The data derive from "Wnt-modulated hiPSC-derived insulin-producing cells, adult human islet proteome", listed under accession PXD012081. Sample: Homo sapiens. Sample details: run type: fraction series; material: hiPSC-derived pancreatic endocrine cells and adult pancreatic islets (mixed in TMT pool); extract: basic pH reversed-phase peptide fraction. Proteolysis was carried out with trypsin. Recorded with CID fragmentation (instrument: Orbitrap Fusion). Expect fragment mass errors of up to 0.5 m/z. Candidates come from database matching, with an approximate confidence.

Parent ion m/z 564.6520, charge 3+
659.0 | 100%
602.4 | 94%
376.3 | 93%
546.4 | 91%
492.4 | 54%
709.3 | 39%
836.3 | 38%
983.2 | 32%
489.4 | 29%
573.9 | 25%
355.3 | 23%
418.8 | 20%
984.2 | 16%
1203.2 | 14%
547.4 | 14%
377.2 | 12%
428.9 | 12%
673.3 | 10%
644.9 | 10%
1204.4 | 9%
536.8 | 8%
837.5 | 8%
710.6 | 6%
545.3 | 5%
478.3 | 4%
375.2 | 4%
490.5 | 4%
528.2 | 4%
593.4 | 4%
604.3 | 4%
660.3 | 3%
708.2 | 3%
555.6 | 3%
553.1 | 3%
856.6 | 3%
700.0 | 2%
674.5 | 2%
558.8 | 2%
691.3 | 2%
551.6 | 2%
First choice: [+229.1629]-TVDQYFYGIK[+229.1629]
Conf.: very strong, 99%
PTMs: a TMT 6/10/11-plex tag on the N-terminus and a TMT 6/10/11-plex tag on K10 | Precursor error: +0.3 ppm | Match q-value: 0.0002 | Organism: Homo sapiens | Precursor neutral mass: 1690.934 Da
Ions assigned: y1 at 376.3 | y2 at 489.4 | y3 at 546.4 | y4 at 709.3 | y4^2 at 355.3 | y5 at 856.6 | y5^2 at 428.9 | b3 at 545.3 | b4 at 673.3 | b5 at 836.3 | b5^2 at 418.8 | b6 at 983.2 | b6^2 at 492.4 | b7^2 at 573.9 | b8^2 at 602.4 | b9^2 at 659.0 | y4-H2O at 691.3 | b8-H2O^2 at 593.4 | prec-H2O^3 at 558.8 | y1+i at 377.2 | y2+i at 490.5 | y3+i at 547.4 | b6+i at 984.2